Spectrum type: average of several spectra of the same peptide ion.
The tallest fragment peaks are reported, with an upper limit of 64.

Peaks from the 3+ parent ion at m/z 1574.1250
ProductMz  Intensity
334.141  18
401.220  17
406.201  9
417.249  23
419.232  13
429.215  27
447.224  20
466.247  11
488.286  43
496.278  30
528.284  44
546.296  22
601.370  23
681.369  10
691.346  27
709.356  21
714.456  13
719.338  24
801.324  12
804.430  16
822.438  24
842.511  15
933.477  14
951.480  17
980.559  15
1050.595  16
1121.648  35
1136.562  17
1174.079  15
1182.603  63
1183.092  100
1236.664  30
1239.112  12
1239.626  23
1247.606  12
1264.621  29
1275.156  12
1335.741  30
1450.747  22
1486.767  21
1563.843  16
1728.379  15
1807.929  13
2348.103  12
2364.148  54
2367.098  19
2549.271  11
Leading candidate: EFGLVYLEGQQPWSLPVDIALPC[Carbamidomethyl]ATQN[Deamidated]ELDVDAAHQLIANGVK
Estimated confidence: highly likely
Modified residues: carbamidomethylation on C23 and deamidation on N27; Chemical formula: C212H327N53O67S; Explained intensity: 76%; Bond coverage: 23 of 42; Taxon: Escherichia coli; Order not fixed by the main ion series: E1-G3, G9-Q10, P12-I19, P22-Q26, N27-E28, A34-H35, N40-K43
Assigned peaks:
- 417.249: y(4)
- 488.286: y(5) +A
- 601.370: y(6) +I
- 714.456: y(7) +L
- 842.511: y(8) +Q
- 1050.595: y(10) +AH
- 1121.648: y(11) +A
- 1236.664: y(12) +D
- 1335.741: y(13) +V
- 1450.747: y(14) +D
- 1563.843: y(15) +L
- 1807.929: y(17) +N[Deamidated]E
- 1183.092: y(22)^2
- 1239.626: y(23)^2 +L
- 2549.271: y(24) +A
- 1275.156: y(24)^2
- 334.141: b(3) +EFG
- 447.224: b(4) +L
- 546.296: b(5) +V
- 709.356: b(6) +Y
- 822.438: b(7) +L
- 951.480: b(8) +E
- 1136.562: b(10) +GQ
- 1264.621: b(11) +Q
- 2348.103: y(22)-17
- 1174.079: y(22)-18^2
- 429.215: b(4)-18
- 528.284: b(5)-18
- 691.346: b(6)-18
- 804.430: b(7)-18
- 933.477: b(8)-18
- 1247.606: b(11)-17
- 419.232: a(4)
- 681.369: a(6)
- 406.201: internal-YLE
- 496.278: internal-PVDIA

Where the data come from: Origin (species): Escherichia coli. Fragmentation type: HCD.